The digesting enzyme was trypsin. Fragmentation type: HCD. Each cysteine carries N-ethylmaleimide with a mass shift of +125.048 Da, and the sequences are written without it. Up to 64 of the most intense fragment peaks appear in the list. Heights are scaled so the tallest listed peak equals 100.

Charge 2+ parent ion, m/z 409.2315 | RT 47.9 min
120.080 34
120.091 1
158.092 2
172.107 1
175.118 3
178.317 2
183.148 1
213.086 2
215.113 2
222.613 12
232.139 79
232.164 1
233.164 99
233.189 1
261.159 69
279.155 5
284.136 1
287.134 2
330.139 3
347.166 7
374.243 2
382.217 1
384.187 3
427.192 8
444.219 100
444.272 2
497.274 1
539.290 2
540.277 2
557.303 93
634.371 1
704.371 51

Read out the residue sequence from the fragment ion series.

The neutral mass of the precursor (m/z 409.2315, 2+) is 816.448 Da.

y ladder from the C-terminus, baseline water + proton = 19.018:
y1 175.118: +156.100 = R
y2 232.139: +57.021 = G
y3 347.166: +115.027 = D
y4 444.219: +97.053 = P
y5 557.303: +113.084 = L/I
y6 704.371: +147.068 = F
Last y ion to MH+: 113.08 = L/I

b series from the N-terminal end, starting value H+ (1.007):
b2 261.159: +260.152 = a gap (could be F + L/I, in either order)
b3 374.243: +113.084 = L/I

Calculated mass 816.449 Da; matched peptide IFLPDGR. These steps cannot tell L from I.

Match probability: 99%
Fragment assignments: 175.118 y1, 232.139 y2, 347.166 y3, 444.219 y4, 222.613 y4^2+, 557.303 y5, 279.155 y5^2+, 704.371 y6, 261.159 b2, 374.243 b3, 158.092 y1-NH3, 215.113 y2-NH3, 330.139 y3-NH3, 427.192 y4-NH3, 539.290 y5-H2O, 540.277 y5-NH3, 233.164 a2, 213.086 internal PD, 120.080 immonium F